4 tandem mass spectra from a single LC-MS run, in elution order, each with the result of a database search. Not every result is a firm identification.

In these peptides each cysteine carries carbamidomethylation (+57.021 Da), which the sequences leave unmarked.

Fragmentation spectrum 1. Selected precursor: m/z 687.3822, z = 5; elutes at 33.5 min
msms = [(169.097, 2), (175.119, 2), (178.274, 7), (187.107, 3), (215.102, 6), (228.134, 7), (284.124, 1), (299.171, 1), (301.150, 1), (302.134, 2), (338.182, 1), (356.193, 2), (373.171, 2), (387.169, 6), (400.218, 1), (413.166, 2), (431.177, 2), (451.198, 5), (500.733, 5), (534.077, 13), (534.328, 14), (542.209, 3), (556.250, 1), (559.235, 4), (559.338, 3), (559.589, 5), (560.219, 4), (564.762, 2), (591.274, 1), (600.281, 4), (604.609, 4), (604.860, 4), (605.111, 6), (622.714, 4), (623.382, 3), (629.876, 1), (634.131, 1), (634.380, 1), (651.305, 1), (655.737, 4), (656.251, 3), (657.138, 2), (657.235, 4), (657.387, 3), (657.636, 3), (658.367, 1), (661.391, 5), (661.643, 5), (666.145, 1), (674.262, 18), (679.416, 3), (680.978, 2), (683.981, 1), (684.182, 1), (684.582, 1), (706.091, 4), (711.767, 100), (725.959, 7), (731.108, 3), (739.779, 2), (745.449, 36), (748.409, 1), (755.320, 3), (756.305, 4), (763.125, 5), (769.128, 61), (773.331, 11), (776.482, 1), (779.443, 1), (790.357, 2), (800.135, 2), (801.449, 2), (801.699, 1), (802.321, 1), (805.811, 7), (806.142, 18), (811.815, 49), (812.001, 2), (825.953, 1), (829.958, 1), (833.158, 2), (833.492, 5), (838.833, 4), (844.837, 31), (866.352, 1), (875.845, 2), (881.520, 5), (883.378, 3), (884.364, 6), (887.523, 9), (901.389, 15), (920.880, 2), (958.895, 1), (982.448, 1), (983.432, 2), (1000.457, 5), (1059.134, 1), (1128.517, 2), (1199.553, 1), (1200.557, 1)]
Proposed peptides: unassigned

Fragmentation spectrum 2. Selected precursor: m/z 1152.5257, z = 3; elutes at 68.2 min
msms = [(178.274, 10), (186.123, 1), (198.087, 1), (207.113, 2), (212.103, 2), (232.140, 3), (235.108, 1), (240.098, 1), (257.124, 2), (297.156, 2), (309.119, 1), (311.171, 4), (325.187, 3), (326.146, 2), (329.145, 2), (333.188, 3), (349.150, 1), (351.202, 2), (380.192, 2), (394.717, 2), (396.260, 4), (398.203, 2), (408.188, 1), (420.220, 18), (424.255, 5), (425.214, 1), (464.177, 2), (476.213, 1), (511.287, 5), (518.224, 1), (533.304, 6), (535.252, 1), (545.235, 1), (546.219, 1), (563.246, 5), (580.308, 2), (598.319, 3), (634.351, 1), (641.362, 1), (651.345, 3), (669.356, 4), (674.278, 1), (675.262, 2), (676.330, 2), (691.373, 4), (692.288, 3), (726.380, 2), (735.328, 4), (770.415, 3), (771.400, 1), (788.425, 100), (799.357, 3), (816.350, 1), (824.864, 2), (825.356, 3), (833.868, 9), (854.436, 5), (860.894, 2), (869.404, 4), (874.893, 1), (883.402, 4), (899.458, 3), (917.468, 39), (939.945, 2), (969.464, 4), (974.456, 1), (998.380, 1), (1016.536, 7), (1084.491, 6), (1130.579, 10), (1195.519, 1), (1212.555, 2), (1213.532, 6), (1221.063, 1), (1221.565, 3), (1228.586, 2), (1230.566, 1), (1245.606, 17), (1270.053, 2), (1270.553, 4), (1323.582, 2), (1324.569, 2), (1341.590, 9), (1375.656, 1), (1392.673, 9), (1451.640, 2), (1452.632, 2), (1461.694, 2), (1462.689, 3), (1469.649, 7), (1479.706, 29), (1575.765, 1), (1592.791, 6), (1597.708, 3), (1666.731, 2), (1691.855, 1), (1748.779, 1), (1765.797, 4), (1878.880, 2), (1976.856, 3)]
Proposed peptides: {"LPNVSSAGQDDEQQQS(ph)VISFDNVEPGTISTGR": "probable"}
Modified residues: phosphorylation on S16; Precursor mass error: +0.8 ppm; Explained intensity: 80%; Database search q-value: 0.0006
Assigned peaks:
ion	m/z
y8	788.425
y9	917.468
y14	1479.706
y4	420.220
y12	1245.606
y11	1130.579
y13	1392.673
b13	1341.590
y10	1016.536
b14	1469.649
b12	1213.532
y5	533.304
b11	1084.491
y15	1592.791
b9	854.436
b4	424.255
b5	511.287
b17-H3PO4	1765.797
b7	669.356
b10	969.464
y7	691.373
internal-PNV	311.171
a4	396.260
y9-H2O	899.458
y8-H2O	770.415
y2	232.140
b6	598.319
b15	1597.708
y14-NH3	1462.689
b18	1976.856
y3	333.188
b3	325.187
b7-H2O	651.345
b18-H3PO4	1878.880
b14-NH3	1452.632
b16-H3PO4	1666.731
internal-SFDN	464.177
b13-NH3	1324.569
b8	726.380
y8^2	394.717
internal-PN	212.103
b6-H2O	580.308
b14-H2O	1451.640
internal-PNVS	398.203
y14-H2O	1461.694
internal-QQ	257.124
internal-DNV	329.145
internal-SF-CO	207.113
b13-H2O	1323.582
y12-NH3	1228.586
y6	634.351
internal-SF	235.108
y16	1691.855
internal-FDNV	476.213
y8-NH3	771.400
b12-H2O	1195.519
a7	641.362
y13-NH3	1375.656
y15-NH3	1575.765

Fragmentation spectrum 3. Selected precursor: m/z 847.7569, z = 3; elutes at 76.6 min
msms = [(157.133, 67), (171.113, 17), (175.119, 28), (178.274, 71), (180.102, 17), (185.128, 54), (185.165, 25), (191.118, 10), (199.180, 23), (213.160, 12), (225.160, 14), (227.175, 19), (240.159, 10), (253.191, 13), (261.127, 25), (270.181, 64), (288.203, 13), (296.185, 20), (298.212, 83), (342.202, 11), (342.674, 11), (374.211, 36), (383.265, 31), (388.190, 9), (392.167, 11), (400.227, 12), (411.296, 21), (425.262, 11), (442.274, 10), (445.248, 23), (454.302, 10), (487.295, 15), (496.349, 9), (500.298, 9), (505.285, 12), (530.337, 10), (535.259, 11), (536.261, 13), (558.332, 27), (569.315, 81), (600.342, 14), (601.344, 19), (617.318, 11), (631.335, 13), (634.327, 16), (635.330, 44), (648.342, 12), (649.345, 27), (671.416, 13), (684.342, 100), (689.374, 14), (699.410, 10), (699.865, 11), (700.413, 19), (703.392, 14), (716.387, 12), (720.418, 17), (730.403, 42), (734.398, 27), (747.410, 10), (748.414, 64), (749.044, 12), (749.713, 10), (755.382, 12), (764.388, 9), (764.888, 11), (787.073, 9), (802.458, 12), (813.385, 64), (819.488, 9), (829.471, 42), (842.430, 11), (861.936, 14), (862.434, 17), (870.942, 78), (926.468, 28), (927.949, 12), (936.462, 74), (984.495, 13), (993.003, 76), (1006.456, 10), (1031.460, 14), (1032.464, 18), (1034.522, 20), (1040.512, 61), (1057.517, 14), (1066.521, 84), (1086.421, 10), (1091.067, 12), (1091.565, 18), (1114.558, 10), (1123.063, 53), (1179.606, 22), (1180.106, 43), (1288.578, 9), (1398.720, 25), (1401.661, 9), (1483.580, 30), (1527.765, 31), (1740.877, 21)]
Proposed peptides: no reliable match

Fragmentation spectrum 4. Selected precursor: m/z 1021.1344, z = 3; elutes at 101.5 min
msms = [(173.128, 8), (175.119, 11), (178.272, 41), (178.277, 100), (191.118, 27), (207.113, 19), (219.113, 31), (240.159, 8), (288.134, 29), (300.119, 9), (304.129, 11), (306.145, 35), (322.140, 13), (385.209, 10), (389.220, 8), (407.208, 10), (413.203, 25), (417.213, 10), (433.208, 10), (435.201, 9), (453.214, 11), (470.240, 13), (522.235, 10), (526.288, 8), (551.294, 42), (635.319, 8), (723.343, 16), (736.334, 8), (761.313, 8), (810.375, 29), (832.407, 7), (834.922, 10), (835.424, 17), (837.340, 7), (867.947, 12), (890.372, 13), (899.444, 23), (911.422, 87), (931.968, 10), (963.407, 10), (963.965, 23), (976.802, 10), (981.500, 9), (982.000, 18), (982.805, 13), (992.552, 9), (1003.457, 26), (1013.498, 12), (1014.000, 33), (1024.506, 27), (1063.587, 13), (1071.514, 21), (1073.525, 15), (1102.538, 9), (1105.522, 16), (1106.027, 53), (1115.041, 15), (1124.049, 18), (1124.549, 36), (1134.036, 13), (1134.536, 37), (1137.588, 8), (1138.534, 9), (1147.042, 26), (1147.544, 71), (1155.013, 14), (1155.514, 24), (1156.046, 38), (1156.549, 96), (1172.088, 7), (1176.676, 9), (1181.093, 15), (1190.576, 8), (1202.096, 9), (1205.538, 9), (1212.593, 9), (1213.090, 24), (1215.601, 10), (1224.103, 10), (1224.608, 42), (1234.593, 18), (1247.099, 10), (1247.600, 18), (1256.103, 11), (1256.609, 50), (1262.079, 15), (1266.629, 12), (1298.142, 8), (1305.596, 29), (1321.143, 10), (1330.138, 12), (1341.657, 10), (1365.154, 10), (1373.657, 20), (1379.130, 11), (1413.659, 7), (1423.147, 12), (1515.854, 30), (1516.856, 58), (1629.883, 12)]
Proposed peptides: {"FASFSLTS(ph)DVEERVM(ox)ELITSGDVYNR": "confident"}
Modified residues: phosphorylation on S8 and oxidation on M15; Precursor mass error: +0.9 ppm; Explained intensity: 41%; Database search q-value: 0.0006
Assigned peaks:
ion	m/z
y20-H3PO4^2 iso1	1156.549
y8	911.422
b23-H3PO4^2	1256.609
y4	551.294
y20-H3PO4^2	1156.046
b3	306.145
b2	219.113
y7	810.375
b23^2	1305.596
b3-H2O	288.134
a2	191.118
y9	1024.506
y21-H3PO4^2 iso1	1213.090
y15^2	899.444
y16^2	963.965
y17-CH4SO^2 iso1	982.000
y14^2 iso1	835.424
y6	723.343
y19-H3PO4^2	1105.522
internal-SFS	322.140
y17^2	1013.498
y11	1266.629
y1	175.119
internal-SFS-H2O	304.129
b4	453.214
y22-H3PO4^2	1256.103
y16-CH4SO^2	931.968
y14^2	834.922
b5-H2O	522.235
y17-CH4SO^2	981.500
b4-H2O	435.201
y21-H3PO4^2	1212.593
b6-H2O	635.319
y10	1137.588
y12	1413.659

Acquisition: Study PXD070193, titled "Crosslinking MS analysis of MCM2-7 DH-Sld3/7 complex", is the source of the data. Species: Saccharomyces cerevisiae. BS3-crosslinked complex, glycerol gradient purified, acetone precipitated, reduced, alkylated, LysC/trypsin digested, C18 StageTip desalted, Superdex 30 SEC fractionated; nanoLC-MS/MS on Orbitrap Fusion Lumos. The sample: run type: fraction series; material: purified MCM2-7 double hexamer-Sld3/Sld7 protein complex; treatment: BS3 crosslinking; dose: 5 mM BS3; extract: tryptic peptides, size exclusion enriched crosslinked peptides; fraction: SEC fraction 7. Enzyme: trypsin. Instrument of acquisition: Orbitrap Fusion Lumos.